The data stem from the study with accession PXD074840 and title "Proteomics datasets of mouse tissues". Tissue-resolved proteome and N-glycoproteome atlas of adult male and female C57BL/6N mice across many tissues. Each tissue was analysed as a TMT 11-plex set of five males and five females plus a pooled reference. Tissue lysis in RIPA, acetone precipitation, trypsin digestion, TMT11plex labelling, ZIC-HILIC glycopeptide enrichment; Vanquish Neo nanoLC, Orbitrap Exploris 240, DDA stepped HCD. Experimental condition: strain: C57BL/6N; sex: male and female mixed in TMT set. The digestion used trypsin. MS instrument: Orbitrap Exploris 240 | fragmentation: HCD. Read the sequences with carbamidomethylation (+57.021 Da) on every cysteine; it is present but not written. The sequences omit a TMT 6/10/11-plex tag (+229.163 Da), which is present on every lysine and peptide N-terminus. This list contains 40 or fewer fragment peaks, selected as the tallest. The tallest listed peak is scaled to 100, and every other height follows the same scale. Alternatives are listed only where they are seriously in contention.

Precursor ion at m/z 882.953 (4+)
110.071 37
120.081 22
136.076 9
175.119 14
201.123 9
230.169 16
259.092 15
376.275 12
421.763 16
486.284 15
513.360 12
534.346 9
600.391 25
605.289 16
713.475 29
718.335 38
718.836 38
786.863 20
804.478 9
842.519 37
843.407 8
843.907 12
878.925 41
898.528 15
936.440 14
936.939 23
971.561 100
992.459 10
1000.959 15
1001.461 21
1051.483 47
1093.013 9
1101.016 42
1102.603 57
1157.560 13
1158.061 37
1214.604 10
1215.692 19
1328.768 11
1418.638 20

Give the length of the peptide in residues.
Residue count: 28.

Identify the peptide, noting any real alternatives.
LGISLEEMLLVTEDALHPEPYSREEICR
Chance of being right: 99%

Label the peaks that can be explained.
110.07 immonium H, 136.08 immonium Y, 175.12 y1, 201.12 int(IS), 230.17 tag ion, 259.09 int(EE), 513.36 b3, 600.39 b4, 605.29 y9^2+, 713.48 b5, 718.34 y11^2+, 718.84 y11^2+ isotope, 786.86 y12^2+, 842.52 b6, 843.41 y13^2+, 843.91 y13^2+ isotope, 878.93 y14^2+, 936.44 y15^2+, 936.94 y15^2+ isotope, 971.56 b7, 1000.96 y16^2+, 1001.46 y16^2+ isotope, 1051.48 y17^2+, 1101.02 y18^2+, 1102.60 b8, 1157.56 y19^2+, 1158.06 y19^2+ isotope, 1215.69 b9, 1328.77 b10, 1418.64 y11-NH3

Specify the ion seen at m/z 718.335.
m/z 718.335, ion y11^2+, the last 11 residues (PEPYSREEICR), charge 2+.

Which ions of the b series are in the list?
b3, b4, b5, b6, b7, b8, b9 and b10.

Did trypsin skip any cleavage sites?
Number missed: 1, directly after R23.

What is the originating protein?
N-acetylgalactosamine kinase (Galk2, Q68FH4), residues 275 to 302.